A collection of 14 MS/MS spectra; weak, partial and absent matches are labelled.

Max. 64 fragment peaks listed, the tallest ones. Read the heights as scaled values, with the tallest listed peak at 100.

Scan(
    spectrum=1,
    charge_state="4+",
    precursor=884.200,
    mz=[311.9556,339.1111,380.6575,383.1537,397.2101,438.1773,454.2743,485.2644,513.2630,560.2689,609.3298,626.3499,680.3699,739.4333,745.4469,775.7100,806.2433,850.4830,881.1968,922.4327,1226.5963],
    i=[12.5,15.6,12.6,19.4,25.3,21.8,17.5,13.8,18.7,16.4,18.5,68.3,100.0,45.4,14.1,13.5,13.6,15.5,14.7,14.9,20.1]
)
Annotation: 383.1537 = b4-17 | 454.2743 = y4 | 513.2630 = b5 | 560.2689 = internal PLGEY | 609.3298 = b6-17 | 626.3499 = b6 | 680.3699 = y6 | 739.4333 = b7 | 850.4830 = y8 | 922.4327 = y16-17(2+) | 1226.5963 = y11
Proposed peptides:
- QAEAILIPLGEYFQVQDDYLDNFGLPEHIGK via the M+1 peak (low)

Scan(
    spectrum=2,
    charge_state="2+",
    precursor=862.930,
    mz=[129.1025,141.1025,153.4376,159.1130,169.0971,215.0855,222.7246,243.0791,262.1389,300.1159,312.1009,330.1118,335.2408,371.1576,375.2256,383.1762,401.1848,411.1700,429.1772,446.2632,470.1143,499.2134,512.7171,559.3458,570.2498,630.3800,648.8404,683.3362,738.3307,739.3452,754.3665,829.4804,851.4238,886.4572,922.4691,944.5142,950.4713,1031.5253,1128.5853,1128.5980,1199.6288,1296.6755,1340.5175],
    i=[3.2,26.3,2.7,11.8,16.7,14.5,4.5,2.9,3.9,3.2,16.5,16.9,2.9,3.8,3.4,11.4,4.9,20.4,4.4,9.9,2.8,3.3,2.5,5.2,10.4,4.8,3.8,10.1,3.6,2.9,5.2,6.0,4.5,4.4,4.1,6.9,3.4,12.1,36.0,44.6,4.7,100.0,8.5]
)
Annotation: 129.1025 = y1-18 | 141.1025 = internal PA-28 | 169.0971 = internal PA | 215.0855 = a2 | 243.0791 = b2 | 262.1389 = y2 | 300.1159 = internal PSD | 312.1009 = b3-18 | 330.1118 = b3 | 371.1576 = internal APSD | 375.2256 = y3 | 401.1848 = a4 | 411.1700 = b4-18 | 429.1772 = b4 | 446.2632 = y4 | 499.2134 = internal PSDAQ | 559.3458 = y5 | 570.2498 = internal PSDAQA | 630.3800 = y6 | 648.8404 = y13(2+) | 829.4804 = y8 | 944.5142 = y9 | 1031.5253 = y10 | 1128.5853 = y11 | 1199.6288 = y12 | 1296.6755 = y13
Proposed peptides:
- C(pyrocam)VSVPAPSDAQAIALDK (medium)

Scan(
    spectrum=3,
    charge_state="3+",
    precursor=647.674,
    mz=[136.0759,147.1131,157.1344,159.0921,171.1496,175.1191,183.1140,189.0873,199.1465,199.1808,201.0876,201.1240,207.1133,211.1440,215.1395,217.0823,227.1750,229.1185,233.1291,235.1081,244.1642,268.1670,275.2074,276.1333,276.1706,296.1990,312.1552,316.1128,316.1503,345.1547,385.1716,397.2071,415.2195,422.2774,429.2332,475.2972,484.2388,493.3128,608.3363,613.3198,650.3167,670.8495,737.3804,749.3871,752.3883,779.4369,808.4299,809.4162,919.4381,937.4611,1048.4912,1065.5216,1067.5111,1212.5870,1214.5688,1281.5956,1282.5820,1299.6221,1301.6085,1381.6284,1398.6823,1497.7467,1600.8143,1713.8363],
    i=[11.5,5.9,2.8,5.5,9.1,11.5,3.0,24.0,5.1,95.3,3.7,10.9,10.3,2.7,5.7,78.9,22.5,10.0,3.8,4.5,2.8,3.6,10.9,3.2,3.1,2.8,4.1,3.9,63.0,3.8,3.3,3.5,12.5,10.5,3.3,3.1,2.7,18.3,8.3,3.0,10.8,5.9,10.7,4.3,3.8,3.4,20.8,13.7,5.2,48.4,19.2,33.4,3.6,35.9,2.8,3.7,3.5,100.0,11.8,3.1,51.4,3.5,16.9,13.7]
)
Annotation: 147.1131 = y1 | 183.1140 = internal IS-18 | 189.0873 = internal SE-28 | 199.1808 = a2 | 201.0876 = internal EA | 201.1240 = internal IS | 207.1133 = internal SF-28 | 217.0823 = internal SE | 227.1750 = b2 | 229.1185 = internal EV | 235.1081 = internal SF | 275.2074 = y2 | 276.1333 = internal FQ | 276.1706 = internal FK | 296.1990 = b3-18 | 316.1128 = internal AED | 316.1503 = internal SEV | 415.2195 = internal SEVV | 422.2774 = y3 | 429.2332 = internal ISEV | 493.3128 = y4 | 608.3363 = y5 | 650.3167 = y11(2+) | 737.3804 = y6 | 749.3871 = y13(2+) | 808.4299 = y7 | 919.4381 = y8-18 | 937.4611 = y8 | 1048.4912 = y9-17 | 1065.5216 = y9 | 1212.5870 = y10 | 1281.5956 = y11-18 | 1282.5820 = y11-17 | 1299.6221 = y11 | 1398.6823 = y12 | 1497.7467 = y13 | 1713.8363 = y15
Proposed peptides:
- LISEVVSFQEAEDAFKK via the M+1 peak (high)
Molecular formula: C88H138N20O29 | Source protein: L-arabinitol 4-dehydrogenase (BJF96_g8666, A0A2J8BTK9) | Residues whose order the peaks leave open: S3-E4

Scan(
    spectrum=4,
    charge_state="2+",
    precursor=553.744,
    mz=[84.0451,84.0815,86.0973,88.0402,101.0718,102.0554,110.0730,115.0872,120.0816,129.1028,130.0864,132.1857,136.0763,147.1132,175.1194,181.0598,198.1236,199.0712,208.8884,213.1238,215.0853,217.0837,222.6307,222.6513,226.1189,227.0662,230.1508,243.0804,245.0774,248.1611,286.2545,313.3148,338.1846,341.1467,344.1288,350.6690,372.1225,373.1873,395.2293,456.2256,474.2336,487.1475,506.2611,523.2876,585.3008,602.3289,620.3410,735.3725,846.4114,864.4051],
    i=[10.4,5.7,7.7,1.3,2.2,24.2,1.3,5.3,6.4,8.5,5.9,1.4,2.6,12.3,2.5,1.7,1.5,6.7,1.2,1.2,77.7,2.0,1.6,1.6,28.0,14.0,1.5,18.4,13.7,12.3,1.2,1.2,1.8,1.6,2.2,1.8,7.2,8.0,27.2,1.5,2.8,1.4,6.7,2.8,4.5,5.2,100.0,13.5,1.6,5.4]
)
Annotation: 84.0451 = imm E-18 | 84.0815 = imm K-17 | 88.0402 = imm D | 101.0718 = imm Q | 102.0554 = imm E | 120.0816 = imm F | 129.1028 = y1-18 | 130.0864 = y1-17 | 147.1132 = y1 | 198.1236 = internal PQ-28 | 215.0853 = a2 | 217.0837 = internal ED-28 | 226.1189 = internal PQ | 227.0662 = internal ED-18 | 230.1508 = y2-18 | 243.0804 = b2 | 245.0774 = internal ED | 248.1611 = y2 | 341.1467 = internal DPQ | 344.1288 = a3 | 372.1225 = b3 | 373.1873 = internal PQF | 395.2293 = y3 | 474.2336 = internal PQFT | 487.1475 = b4 | 506.2611 = y4-17 | 523.2876 = y4 | 602.3289 = y5-18 | 620.3410 = y5 | 735.3725 = y6 | 864.4051 = y7
Proposed peptides:
- C(pyrocam)VEDPQFTK (medium)

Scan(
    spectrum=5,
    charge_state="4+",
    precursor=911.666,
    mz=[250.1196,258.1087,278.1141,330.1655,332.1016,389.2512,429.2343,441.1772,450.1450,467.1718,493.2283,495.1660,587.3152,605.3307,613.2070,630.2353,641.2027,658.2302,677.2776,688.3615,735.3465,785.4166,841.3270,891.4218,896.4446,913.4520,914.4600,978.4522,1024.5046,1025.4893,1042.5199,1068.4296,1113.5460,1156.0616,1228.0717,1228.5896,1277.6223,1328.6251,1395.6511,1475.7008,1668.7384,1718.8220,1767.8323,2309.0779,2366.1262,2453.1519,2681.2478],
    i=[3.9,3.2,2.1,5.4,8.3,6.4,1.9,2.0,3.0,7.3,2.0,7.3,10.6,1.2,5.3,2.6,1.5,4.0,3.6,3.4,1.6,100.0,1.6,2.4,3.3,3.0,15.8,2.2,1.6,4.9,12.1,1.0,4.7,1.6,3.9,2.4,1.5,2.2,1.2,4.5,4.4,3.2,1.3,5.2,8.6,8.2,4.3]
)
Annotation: 332.1016 = b3 | 389.2512 = y3 | 467.1718 = a4 | 495.1660 = b4 | 587.3152 = y5-18 | 605.3307 = y5 | 630.2353 = a5 | 641.2027 = b5-17 | 658.2302 = b5 | 841.3270 = b7-17 | 2453.1519 = y24-18
Proposed peptides:
- GC(cam)NYYSIEVSGPGADLH(cam)SGVFGGTAQEPMTDLTR (very low)
- GC(cam)NYYSIEVSGPGADLHSGVFGGTAQEPM(cam)TDLTR (very low)
- GC(cam)NYYSIEVSGPGADLHSGVFGGTAQE(cam)PMTDLTR (very low)

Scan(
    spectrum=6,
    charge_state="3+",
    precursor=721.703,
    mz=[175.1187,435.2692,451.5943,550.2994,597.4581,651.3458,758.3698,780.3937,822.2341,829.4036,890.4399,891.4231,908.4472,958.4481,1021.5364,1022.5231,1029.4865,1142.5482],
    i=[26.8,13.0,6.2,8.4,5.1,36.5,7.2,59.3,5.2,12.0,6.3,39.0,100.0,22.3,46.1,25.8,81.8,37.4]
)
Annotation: 175.1187 = y1 | 435.2692 = y3 | 550.2994 = y4 | 651.3458 = y5 | 758.3698 = b7 | 780.3937 = y6 | 829.4036 = b8 | 890.4399 = y7-18 | 891.4231 = y7-17 | 908.4472 = y7 | 958.4481 = b9 | 1021.5364 = y8 | 1029.4865 = b10
Proposed peptides:
- KSDLEANAEALIQETDFLR (medium)

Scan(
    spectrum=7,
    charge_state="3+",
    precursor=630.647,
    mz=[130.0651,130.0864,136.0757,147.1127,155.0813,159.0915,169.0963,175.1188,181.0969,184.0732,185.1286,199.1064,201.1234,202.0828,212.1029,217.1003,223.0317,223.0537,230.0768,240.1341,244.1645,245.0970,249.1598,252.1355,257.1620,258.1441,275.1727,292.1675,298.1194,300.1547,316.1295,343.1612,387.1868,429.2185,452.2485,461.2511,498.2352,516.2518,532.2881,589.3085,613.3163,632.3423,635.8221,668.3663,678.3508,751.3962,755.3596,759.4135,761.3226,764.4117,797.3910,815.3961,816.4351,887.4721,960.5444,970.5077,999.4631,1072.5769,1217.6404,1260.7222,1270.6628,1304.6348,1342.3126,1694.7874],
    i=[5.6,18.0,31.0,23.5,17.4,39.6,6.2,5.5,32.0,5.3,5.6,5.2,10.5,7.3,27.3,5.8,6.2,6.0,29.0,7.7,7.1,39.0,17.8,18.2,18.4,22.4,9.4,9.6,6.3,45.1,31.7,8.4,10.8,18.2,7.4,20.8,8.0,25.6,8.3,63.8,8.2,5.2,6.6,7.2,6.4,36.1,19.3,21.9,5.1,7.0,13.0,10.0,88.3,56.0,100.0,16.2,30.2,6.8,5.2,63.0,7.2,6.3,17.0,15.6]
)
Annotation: 130.0864 = y1-17 | 136.0757 = imm Y | 147.1127 = y1 | 202.0828 = a2 | 230.0768 = b2 | 244.1645 = y2 | 252.1355 = y4(2+) | 343.1612 = b3 | 999.4631 = y9
Proposed peptides:
- NDIYIATVSSAHNVC(cam)PK via the M+1 peak (medium)

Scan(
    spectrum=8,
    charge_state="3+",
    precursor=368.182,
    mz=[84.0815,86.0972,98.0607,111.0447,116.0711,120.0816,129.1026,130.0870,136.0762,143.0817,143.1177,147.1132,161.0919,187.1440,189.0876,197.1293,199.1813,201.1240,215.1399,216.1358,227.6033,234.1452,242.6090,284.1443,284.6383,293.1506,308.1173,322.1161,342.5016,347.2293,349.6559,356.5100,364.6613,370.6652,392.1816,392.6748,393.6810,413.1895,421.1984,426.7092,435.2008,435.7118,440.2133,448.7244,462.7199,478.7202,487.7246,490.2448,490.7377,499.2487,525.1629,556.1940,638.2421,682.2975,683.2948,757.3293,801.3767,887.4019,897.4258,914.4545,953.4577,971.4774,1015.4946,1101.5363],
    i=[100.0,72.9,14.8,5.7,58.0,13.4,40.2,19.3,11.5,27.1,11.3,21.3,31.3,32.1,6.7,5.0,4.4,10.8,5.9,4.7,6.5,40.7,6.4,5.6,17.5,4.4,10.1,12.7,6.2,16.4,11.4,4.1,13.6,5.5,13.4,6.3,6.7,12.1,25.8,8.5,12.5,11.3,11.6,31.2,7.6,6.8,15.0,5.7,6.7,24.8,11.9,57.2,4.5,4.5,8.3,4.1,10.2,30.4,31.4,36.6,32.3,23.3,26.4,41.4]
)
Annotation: 84.0815 = imm K-17 | 86.0972 = imm L/I | 129.1026 = y1-18 | 130.0870 = y1-17 | 147.1132 = y1 | 161.0919 = a2 | 189.0876 = b2 | 216.1358 = y2-18 | 234.1452 = y2 | 347.2293 = y3 | 392.1816 = y7-18(2+) | 392.6748 = y7-17(2+) | 448.7244 = y8-18(2+) | 499.2487 = y9-18(2+) | 556.1940 = b5 | 683.2948 = y6-17 | 897.4258 = y8-17 | 914.4545 = y8 | 1015.4946 = y9
Proposed peptides:
- STLTDSLLSK + a calcium ion in place of two protons (+37.947 Da) (site open) (fairly high)
Source protein: Elongation factor 2 (BJF96_g2398, A0A2J8CTE7)

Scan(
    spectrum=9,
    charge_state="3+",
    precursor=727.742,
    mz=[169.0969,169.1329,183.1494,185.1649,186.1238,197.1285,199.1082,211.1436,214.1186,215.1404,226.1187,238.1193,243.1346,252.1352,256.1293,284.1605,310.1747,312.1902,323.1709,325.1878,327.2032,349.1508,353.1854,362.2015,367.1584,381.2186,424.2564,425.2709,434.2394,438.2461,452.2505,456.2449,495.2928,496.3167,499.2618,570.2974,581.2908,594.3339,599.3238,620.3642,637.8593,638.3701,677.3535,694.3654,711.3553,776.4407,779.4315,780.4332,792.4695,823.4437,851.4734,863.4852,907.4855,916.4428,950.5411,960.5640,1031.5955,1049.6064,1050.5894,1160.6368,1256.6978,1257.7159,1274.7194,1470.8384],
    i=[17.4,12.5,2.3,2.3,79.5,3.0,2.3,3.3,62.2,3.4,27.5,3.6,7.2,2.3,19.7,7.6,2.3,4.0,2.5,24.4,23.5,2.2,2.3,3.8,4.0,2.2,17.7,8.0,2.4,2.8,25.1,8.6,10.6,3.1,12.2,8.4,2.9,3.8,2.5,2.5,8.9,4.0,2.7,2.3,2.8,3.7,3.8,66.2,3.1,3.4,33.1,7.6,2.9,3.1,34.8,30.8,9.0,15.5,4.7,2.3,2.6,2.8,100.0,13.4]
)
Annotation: 169.0969 = internal PA | 169.1329 = internal PV-28 | 183.1494 = internal PL-28 | 186.1238 = a2 | 197.1285 = internal PV | 211.1436 = internal PL | 214.1186 = b2 | 215.1404 = internal IE-28 | 226.1187 = internal PQ | 238.1193 = internal PAS-18 | 243.1346 = internal IE | 256.1293 = internal PAS | 284.1605 = internal SPV | 310.1747 = b3-17 | 325.1878 = internal VPQ | 327.2032 = b3 | 362.2015 = y4 | 424.2564 = internal VPQV | 452.2505 = internal PASPV | 456.2449 = b4 | 495.2928 = internal PQVVA | 499.2618 = y5 | 570.2974 = y6 | 637.8593 = y13(2+) | 711.3553 = b7 | 779.4315 = y16(2+) | 780.4332 = y8 | 851.4734 = y9 | 863.4852 = y18(2+) | 907.4855 = b9 | 950.5411 = y10 | 1031.5955 = y11-18 | 1049.6064 = y11 | 1160.6368 = y12-17 | 1256.6978 = y13-18 | 1274.7194 = y13 | 1470.8384 = y15
Proposed peptides:
- NVIEPASPVPQVVAPLAHAGSK (high)
Molecular formula: C98H161N27O29 | Residues whose order the peaks leave open: N1-V2, P5-A6, P8-V9, P10-Q11, P15-L16, A19-K22

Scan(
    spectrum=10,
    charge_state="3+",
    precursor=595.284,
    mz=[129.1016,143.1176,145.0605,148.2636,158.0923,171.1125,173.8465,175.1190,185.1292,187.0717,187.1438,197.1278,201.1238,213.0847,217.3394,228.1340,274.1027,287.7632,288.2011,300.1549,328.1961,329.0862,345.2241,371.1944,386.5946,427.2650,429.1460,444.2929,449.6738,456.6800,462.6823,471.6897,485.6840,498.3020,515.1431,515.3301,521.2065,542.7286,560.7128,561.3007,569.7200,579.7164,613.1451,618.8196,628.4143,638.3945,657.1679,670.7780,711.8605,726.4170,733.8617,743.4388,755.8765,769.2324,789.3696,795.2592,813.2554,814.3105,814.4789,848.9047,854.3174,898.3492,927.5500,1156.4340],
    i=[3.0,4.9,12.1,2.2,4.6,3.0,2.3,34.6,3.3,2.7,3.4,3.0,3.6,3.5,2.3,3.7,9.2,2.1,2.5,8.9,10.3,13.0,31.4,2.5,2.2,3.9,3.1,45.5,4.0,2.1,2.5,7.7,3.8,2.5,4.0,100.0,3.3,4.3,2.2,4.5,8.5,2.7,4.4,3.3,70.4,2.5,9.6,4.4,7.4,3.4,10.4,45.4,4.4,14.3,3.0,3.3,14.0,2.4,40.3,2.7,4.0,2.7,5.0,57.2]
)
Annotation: 143.1176 = internal AV-28 | 145.0605 = b2 | 158.0923 = y1-17 | 171.1125 = internal AV | 175.1190 = y1 | 185.1292 = internal IA | 187.0717 = internal GE | 201.1238 = internal VT | 228.1340 = internal AVG | 274.1027 = b3 | 288.2011 = y2 | 300.1549 = internal IAD | 328.1961 = y3-17 | 345.2241 = y3 | 371.1944 = internal ADIA | 427.2650 = y4-17 | 444.2929 = y4 | 498.3020 = y5-17 | 515.3301 = y5 | 628.4143 = y6 | 657.1679 = b6 | 726.4170 = y7-17 | 743.4388 = y7 | 755.8765 = y14(2+) | 814.4789 = y8 | 848.9047 = y16(2+) | 1156.4340 = b11
Proposed peptides:
- SGETEDVTIADIAVGLR plus a calcium ion in place of two protons (+37.947 Da), site not determined (fairly high)
Source protein: Enolase (BJF96_g7533, A0A2J8FR21)

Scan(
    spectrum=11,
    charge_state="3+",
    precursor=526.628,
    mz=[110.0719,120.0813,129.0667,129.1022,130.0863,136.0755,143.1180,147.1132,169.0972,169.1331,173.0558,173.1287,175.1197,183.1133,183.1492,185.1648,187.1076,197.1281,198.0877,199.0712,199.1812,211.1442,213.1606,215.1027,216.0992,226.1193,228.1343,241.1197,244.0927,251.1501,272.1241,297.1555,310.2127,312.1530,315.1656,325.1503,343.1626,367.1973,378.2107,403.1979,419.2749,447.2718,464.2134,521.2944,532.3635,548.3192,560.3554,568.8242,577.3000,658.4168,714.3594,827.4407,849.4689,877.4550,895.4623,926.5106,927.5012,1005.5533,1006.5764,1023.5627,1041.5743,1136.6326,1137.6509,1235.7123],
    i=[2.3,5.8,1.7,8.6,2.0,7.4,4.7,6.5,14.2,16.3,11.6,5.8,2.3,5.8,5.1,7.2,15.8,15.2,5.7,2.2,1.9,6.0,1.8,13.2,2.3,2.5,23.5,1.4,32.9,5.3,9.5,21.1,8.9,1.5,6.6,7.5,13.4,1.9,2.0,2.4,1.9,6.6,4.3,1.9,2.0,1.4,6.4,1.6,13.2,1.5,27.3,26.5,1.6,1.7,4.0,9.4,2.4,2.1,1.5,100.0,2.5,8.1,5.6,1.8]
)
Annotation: 110.0719 = imm H | 129.0667 = internal GA | 129.1022 = y1-18 | 130.0863 = y1-17 | 136.0755 = imm Y | 147.1132 = y1 | 169.1331 = internal PV-28 | 173.0558 = internal DG | 183.1492 = internal LP-28 | 185.1648 = internal VL-28 | 187.1076 = a2 | 197.1281 = internal PV | 211.1442 = internal LP | 213.1606 = internal VL | 215.1027 = b2 | 228.1343 = internal GAV | 244.0927 = internal DGA | 251.1501 = internal LH | 272.1241 = b3 | 310.2127 = internal VLP | 315.1656 = a4 | 325.1503 = b4-18 | 343.1626 = b4 | 367.1973 = y3 | 447.2718 = internal PVLH | 464.2134 = y4 | 560.3554 = internal PVLHL | 568.8242 = y10(2+) | 577.3000 = y5 | 714.3594 = y6 | 827.4407 = y7 | 926.5106 = y8 | 1023.5627 = y9 | 1136.6326 = y10 | 1235.7123 = y11
Proposed peptides:
- VDGAVLPVLHLN(-nh3)GYK (medium)

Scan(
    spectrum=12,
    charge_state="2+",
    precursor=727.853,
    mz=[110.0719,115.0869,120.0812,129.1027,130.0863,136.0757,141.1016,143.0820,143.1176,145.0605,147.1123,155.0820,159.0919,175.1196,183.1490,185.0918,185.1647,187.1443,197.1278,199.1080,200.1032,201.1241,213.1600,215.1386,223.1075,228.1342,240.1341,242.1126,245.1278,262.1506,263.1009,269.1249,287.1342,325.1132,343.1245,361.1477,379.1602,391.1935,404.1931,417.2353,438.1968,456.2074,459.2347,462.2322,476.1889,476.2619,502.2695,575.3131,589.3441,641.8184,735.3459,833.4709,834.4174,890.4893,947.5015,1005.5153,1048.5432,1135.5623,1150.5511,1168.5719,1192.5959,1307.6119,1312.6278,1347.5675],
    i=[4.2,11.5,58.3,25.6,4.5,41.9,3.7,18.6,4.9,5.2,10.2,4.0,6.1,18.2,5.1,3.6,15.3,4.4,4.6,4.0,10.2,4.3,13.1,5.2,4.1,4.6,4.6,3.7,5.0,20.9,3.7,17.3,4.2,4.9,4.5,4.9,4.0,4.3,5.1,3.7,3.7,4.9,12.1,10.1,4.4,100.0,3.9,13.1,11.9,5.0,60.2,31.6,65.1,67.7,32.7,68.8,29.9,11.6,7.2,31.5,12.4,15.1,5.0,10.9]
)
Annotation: 120.0812 = imm F | 175.1196 = y1 | 245.1278 = y2-17 | 262.1506 = y2 | 263.1009 = b2 | 391.1935 = y3 | 462.2322 = y4 | 575.3131 = y5 | 735.3459 = y6 | 834.4174 = y7 | 947.5015 = y8 | 1048.5432 = y9 | 1135.5623 = y10 | 1192.5959 = y11 | 1307.6119 = y12
Proposed peptides:
- FN(deam)GSTLVC(cam)LAESR (high)
Molecular formula: C61H99N17O22S | Source protein: YCII-related domain-containing protein (BJF96_g2628, A0A2J8DCP0) | Residues whose order the peaks leave open: none

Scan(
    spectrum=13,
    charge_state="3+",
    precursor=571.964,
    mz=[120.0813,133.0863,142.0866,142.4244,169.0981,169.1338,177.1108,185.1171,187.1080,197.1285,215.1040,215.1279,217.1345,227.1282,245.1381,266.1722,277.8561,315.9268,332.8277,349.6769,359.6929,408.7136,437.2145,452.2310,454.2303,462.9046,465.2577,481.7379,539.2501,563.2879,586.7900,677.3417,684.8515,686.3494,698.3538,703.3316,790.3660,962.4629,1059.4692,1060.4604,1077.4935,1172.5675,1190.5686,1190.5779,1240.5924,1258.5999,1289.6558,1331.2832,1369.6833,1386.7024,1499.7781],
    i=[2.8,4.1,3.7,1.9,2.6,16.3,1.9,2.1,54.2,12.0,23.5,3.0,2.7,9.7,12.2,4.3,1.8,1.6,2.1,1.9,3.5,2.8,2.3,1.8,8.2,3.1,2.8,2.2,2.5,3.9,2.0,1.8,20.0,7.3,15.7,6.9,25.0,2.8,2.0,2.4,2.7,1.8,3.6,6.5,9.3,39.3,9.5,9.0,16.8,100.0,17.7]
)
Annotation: 120.0813 = imm F | 169.1338 = internal PV-28 | 187.1080 = a2 | 197.1285 = internal PV | 215.1040 = b2 | 349.6769 = y6(2+) | 454.2303 = y4 | 462.9046 = y12(3+) | 539.2501 = y9(2+) | 586.7900 = y10-18(2+) | 684.8515 = y12-18(2+) | 698.3538 = y6 | 790.3660 = b7 | 1059.4692 = y9-18 | 1060.4604 = y9-17 | 1077.4935 = y9 | 1172.5675 = y10-18 | 1190.5779 = y10 | 1289.6558 = y11 | 1369.6833 = y12-17 | 1386.7024 = y12 | 1499.7781 = y13
Proposed peptides:
- DVIPVIDLLPFGYSK plus a calcium ion in place of two protons (+37.947 Da), site not determined (fairly high)
Source protein: Large ribosomal subunit protein uL15 (BJF96_g8253, A0A2J8FAG5)

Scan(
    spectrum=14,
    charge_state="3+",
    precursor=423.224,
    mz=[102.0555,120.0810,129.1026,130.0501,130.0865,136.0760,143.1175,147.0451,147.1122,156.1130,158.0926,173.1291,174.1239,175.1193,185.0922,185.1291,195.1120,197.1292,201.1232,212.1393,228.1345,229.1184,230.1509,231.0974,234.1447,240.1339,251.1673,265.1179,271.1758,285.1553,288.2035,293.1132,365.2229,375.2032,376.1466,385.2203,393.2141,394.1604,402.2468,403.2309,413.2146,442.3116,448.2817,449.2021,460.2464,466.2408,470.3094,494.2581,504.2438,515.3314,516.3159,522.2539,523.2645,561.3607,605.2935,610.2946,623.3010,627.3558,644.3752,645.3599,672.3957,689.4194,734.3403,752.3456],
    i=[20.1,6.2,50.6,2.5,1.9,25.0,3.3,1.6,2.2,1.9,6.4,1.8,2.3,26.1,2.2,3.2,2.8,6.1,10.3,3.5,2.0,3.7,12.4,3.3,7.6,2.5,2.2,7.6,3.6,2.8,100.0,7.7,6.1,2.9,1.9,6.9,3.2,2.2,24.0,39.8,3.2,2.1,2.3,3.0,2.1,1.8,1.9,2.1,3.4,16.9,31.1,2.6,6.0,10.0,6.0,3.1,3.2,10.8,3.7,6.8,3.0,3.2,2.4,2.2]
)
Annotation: 102.0555 = imm E | 136.0760 = imm Y | 158.0926 = y1-17 | 175.1193 = y1 | 201.1232 = internal LN(deam)-28 | 212.1393 = b2-18 | 229.1184 = internal LN(deam) | 230.1509 = b2 | 231.0974 = internal ET | 265.1179 = internal YE-28 | 271.1758 = y2-17 | 288.2035 = y2 | 293.1132 = internal YE | 365.2229 = a3 | 375.2032 = b3-18 | 385.2203 = y3-18 | 393.2141 = b3 | 394.1604 = internal YET | 403.2309 = y3 | 494.2581 = a4 | 504.2438 = b4-18 | 516.3159 = y4 | 522.2539 = b4 | 605.2935 = b5-18 | 623.3010 = b5 | 627.3558 = y5-18 | 645.3599 = y5 | 734.3403 = b6-18 | 752.3456 = b6
Proposed peptides:
- TKYETELN(deam)LR (fairly high)
Molecular formula: C55H90N14O20 | Source protein: Keratin, type I cytoskeletal 14 (KRT14, P02533) | Residues whose order the peaks leave open: T1-K2

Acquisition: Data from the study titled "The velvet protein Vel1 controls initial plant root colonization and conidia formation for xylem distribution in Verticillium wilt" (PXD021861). Material from Verticillium dahliae JR2 was analysed. The digesting enzyme was trypsin. Recorded on Q Exactive HF. The peak lists were processed by MaxQuant, which moves fragments of known charge to their 1+ m/z.